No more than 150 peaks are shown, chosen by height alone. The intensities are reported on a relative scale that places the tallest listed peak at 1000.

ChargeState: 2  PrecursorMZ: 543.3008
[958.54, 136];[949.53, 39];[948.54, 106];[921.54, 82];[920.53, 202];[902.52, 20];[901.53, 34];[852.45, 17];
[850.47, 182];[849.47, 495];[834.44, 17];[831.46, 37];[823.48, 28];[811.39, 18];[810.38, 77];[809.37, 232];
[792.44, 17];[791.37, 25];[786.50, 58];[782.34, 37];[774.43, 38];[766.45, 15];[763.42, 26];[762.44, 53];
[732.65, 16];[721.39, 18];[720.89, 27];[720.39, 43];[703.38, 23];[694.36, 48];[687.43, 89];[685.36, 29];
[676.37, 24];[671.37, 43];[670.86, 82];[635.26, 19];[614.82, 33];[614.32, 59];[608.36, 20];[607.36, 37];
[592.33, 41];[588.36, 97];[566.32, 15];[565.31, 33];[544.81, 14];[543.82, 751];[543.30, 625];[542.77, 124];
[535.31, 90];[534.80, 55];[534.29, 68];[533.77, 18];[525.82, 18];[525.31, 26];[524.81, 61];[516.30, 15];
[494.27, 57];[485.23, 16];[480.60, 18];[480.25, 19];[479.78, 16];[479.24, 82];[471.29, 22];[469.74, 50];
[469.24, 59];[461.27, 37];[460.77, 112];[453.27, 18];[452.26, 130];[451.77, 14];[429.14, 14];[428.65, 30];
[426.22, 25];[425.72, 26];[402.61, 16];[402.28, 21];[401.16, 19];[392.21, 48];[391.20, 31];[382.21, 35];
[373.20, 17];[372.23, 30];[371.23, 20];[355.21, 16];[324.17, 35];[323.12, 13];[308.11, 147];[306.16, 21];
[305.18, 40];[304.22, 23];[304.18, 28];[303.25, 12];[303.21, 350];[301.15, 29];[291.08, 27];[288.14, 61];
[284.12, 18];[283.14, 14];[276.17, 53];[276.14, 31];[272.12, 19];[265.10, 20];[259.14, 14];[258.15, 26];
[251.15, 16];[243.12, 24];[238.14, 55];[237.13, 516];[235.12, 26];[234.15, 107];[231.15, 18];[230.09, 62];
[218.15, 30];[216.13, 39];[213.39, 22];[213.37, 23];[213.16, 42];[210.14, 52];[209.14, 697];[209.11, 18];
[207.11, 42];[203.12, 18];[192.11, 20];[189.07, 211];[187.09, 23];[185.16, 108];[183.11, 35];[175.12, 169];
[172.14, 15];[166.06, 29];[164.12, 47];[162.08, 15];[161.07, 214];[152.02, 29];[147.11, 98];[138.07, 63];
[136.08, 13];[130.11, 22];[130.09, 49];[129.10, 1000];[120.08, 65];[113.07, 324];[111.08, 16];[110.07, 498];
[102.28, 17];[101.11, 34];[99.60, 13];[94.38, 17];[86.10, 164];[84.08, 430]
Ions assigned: 147.11 -> y1; 234.15 -> y2; 305.18 -> y3; 392.21 -> y4; 479.24 -> y5; 592.33 -> y6; 762.44 -> y8; 849.47 -> y9; 948.54 -> y10; 237.13 -> b2; 324.17 -> b3; 494.27 -> b5; 607.36 -> b6; 304.18 -> b6^2+; 852.45 -> b9; 129.10 -> y1-H2O; 130.09 -> y1-NH3; 216.13 -> y2-H2O; 831.46 -> y9-H2O; 306.16 -> b3-H2O; 676.37 -> b7-H2O; 382.21 -> b8-H2O^2+; 834.44 -> b9-H2O; 209.14 -> a2; 534.29 -> prec-H2O^2+; 543.30 -> prec^2+; 258.15 -> internal-SGL; 371.23 -> internal-SGLI; 84.08 -> imm. K-NH3; 86.10 -> imm. L/I; 101.11 -> imm. K; 110.07 -> imm. H; 111.08 -> imm. H iso1; 130.11 -> y1-H2O iso1; 210.14 -> a2 iso1; 238.14 -> b2 iso1; 608.36 -> b6 iso1; 850.47 -> y9 iso1; 949.53 -> y10 iso1
Call: HVSGLISSASK (confidence 99%)
Mods: none | Molecular formula: C46H80N14O16 | Calculated mass: 1084.5877 Da | Error: -0.6 ppm | Explained intensity: 49% | Bond coverage: 9 of 10 | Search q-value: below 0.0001 | Measured neutral mass: 1084.587 Da | Residues whose order the peaks leave open: G4-L5
Further peaks fit a co-eluting peptide: KGDVVWVKR (2+), giving 175.12 -> y1; 301.15 -> b3; 303.21 -> y2; 402.28 -> y3; 588.36 -> y4; 685.36 -> b6; 687.43 -> y5; 786.50 -> y6; 901.53 -> y7; 958.54 -> y8

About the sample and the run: The sample originates from Maribacter sp. MAR_2009_72. Peptides were generated by digestion with trypsin. The instrument in this experiment was Q Exactive HF; ions were fragmented by HCD.